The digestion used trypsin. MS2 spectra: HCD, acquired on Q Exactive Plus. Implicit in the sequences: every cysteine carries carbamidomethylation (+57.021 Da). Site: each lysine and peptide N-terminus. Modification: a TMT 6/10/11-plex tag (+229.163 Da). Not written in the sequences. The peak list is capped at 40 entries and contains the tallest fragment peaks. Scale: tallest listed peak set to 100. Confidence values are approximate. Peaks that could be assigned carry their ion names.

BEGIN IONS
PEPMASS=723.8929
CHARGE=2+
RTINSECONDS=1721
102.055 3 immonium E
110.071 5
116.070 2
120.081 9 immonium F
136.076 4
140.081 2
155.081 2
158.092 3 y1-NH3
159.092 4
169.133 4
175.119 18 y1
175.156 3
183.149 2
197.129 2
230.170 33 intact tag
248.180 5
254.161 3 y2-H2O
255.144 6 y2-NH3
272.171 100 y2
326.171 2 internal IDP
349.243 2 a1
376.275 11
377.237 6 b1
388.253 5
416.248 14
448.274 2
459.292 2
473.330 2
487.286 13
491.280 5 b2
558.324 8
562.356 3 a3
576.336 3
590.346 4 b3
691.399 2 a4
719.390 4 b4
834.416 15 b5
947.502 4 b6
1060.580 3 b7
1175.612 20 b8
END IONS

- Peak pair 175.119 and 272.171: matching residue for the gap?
  A difference of 97.052 is observed; it matches proline (P), residue mass 97.053.

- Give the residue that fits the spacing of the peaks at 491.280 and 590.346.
  A gap of 99.066 fits valine (V), residue mass 99.068.

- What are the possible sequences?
  FNVEDIIDPR
Match probability: 99%
Runners-up: nothing close